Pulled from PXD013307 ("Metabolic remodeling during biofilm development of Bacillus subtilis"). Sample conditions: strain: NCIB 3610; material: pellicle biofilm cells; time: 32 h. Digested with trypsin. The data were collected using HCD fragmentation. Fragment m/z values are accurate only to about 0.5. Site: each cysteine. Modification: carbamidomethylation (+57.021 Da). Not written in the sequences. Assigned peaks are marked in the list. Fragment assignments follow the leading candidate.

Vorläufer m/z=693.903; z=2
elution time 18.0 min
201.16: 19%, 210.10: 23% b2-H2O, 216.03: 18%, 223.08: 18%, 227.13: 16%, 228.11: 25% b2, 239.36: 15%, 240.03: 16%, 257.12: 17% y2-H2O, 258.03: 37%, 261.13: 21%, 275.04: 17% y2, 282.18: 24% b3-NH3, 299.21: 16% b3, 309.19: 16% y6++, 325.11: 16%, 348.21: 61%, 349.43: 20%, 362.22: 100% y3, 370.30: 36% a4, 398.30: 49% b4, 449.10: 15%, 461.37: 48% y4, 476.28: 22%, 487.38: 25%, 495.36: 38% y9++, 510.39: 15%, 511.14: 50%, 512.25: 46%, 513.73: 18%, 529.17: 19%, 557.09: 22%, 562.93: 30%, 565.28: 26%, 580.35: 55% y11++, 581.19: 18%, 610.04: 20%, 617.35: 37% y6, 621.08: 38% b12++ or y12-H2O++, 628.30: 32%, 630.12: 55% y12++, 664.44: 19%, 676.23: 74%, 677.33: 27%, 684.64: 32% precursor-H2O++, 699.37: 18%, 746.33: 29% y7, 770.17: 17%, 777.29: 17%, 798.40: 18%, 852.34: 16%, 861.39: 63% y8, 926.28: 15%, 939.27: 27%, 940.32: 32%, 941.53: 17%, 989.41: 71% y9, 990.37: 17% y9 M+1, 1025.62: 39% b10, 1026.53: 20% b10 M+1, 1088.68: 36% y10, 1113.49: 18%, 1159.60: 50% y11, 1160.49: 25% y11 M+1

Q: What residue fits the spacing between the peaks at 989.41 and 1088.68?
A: The step is 99.27; valine (V) has residue mass 99.07 and matches it.

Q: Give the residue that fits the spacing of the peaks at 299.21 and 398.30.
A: The residue mass of valine (V) is 99.07, which matches the gap of 99.09.

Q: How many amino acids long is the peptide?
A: 13 residues in total.

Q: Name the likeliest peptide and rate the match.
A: KVAVKDEGVVSQK, 99%

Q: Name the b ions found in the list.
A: b2, b3, b4 and b10.